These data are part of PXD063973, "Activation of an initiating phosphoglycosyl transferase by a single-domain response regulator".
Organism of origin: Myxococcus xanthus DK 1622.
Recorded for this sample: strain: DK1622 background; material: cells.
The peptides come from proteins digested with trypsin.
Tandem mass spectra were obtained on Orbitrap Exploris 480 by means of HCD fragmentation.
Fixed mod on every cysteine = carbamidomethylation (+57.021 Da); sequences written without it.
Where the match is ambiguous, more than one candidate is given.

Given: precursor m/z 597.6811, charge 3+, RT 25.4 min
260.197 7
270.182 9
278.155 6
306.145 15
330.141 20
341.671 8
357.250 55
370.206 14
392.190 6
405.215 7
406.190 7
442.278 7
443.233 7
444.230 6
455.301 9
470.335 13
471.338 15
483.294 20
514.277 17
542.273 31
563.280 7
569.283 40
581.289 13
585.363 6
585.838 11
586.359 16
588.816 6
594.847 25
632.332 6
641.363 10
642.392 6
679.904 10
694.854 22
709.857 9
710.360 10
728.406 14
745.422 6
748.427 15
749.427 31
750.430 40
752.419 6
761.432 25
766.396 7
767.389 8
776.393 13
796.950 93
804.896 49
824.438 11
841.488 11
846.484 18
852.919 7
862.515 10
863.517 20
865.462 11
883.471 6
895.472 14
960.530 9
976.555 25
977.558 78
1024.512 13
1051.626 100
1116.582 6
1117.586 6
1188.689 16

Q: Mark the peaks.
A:
ion	m/z
y7	728.406
y8 +L	841.488
y10 +PI	1051.626
y11 +H	1188.689
y11++	594.847
y13++ +AV	679.904
y14++ +Y	761.432
y15++ +A	796.950
y16++ +V	846.484
b3 +VVA	270.182
y11-H2O++	585.838
y14-H2O++	752.419
int(AYA)	306.145
int(VAYA)	405.215

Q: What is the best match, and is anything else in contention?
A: VVAYAVHPILSGPAIQR
Confidence in the match: very strong